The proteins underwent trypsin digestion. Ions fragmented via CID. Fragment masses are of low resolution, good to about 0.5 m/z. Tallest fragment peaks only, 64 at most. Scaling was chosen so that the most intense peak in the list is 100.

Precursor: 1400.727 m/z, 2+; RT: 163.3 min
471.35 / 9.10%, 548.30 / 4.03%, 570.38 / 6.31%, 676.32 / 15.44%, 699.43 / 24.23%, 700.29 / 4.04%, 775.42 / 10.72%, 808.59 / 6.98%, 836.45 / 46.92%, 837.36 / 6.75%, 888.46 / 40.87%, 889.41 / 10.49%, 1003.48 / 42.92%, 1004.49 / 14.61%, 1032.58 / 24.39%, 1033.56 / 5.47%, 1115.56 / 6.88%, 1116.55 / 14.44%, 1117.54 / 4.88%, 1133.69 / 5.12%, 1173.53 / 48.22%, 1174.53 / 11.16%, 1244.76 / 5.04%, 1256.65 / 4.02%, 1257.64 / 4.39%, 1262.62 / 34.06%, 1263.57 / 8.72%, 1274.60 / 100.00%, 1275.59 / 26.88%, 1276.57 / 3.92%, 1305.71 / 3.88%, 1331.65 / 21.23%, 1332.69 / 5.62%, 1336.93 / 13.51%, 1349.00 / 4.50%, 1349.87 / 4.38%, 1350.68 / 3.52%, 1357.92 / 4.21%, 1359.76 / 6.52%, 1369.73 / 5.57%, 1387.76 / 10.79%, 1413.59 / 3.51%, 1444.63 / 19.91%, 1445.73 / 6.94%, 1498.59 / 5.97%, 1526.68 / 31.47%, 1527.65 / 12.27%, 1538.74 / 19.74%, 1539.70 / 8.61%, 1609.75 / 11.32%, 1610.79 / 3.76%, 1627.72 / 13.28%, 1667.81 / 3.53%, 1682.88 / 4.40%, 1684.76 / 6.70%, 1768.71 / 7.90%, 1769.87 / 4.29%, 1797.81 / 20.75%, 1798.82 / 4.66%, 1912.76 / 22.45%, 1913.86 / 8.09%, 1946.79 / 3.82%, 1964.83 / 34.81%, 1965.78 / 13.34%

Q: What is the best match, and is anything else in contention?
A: [TMT6plex]-LQVEHPVTEC[Trioxidation]ITGLDLVQEMIR, 90%

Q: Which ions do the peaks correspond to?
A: {"471.35": "b(2)", "548.30": "y(4)", "570.38": "b(3)", "676.32": "y(5)", "699.43": "b(4)", "700.29": "b(4) M+1", "775.42": "y(6)", "836.45": "b(5)", "837.36": "b(5) M+1", "888.46": "y(7)", "889.41": "y(7) M+1", "1003.48": "y(8)", "1004.49": "y(8) M+1", "1032.58": "b(7)", "1033.56": "b(7) M+1", "1115.56": "b(8)-H2O", "1116.55": "y(9) or b(8)-NH3", "1133.69": "b(8)", "1173.53": "y(10)", "1174.53": "y(10) M+1", "1244.76": "b(9)-H2O", "1256.65": "y(11)-H2O", "1257.64": "y(11)-NH3", "1262.62": "b(9)", "1263.57": "b(9) M+1", "1274.60": "y(11)", "1275.59": "y(11) M+1", "1369.73": "y(12)-H2O", "1387.76": "y(12)", "1413.59": "b(10)", "1526.68": "b(11)", "1527.65": "b(11) M+1", "1538.74": "y(13)", "1539.70": "y(13) M+1", "1609.75": "b(12)-H2O", "1627.72": "b(12)", "1684.76": "b(13)", "1768.71": "y(15)", "1797.81": "b(14)", "1798.82": "b(14) M+1", "1912.76": "b(15)", "1913.86": "b(15) M+1", "1946.79": "y(17)-H2O", "1964.83": "y(17)", "1965.78": "y(17) M+1"}

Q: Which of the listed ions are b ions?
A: b2, b3, b4, b5, b7, b8, b9, b10, b11, b12, b13, b14 and b15.